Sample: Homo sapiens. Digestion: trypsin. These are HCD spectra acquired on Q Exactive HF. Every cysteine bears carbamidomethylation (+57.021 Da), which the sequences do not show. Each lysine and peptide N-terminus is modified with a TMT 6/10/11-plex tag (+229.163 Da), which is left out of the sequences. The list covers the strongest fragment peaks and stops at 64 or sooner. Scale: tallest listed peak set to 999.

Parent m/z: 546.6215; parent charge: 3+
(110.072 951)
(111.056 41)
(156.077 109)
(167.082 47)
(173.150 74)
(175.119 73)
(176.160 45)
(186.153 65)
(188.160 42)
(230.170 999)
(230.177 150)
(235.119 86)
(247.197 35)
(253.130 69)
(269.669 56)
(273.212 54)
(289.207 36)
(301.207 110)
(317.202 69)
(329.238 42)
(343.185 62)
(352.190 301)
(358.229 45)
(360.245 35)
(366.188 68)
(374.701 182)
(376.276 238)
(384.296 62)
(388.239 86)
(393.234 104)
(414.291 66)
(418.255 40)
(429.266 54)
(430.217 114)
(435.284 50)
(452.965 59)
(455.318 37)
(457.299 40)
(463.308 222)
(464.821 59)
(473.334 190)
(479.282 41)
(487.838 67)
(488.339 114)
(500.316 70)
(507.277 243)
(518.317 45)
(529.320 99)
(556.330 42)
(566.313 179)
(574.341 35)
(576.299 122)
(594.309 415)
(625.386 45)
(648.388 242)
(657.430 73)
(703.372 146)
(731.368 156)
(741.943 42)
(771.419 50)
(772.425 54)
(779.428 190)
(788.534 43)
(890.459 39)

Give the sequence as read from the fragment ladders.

The precursor at m/z 546.6215 with charge 3+ has a neutral mass of 1636.843 Da.

y fragments, read from the C-terminus, starting with one water and one proton (19.018):
y1 376.276: +357.258 = K(+229.16)
y2 463.308: +87.032 = S
y4 648.388: +185.080 = a mass that would fit A + N, or G + Q
y5 779.428: +131.040 = M
The whole peptide (MH+) lies 858.42 above the last y ion, matching a stretch of undetermined residues

The b ions, taken from the N-terminus, build up from a proton (1.007):
b1 393.234: +392.227 = Y with the terminal +229.16
b2 507.277: +114.043 = N
b3 594.309: +87.032 = S
b4 731.368: +137.059 = H

Across the two ladders, b 731.368 to the complement of y 779.428: 128.06 = Q

So far the sequence reads YNSHQM<185.080>SK, with masses in place of the unread parts.

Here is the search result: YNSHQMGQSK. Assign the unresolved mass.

185.080: GQ, 185.080 by calculation
Total: 1636.840 Da calculated, 1636.843 Da from the precursor.

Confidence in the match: high
What each peak is:
* 110.072 = immonium H
* 230.170 = cleaved tag
* 366.188 = b4^2
* 376.276 = y1
* 393.234 = b1
* 430.217 = b5^2
* 463.308 = y2
* 479.282 = a2
* 507.277 = b2
* 566.313 = a3
* 574.341 = y3-NH3
* 576.299 = b3-H2O
* 594.309 = b3
* 648.388 = y4
* 703.372 = a4
* 731.368 = b4
* 779.428 = y5
* 890.459 = y6-NH3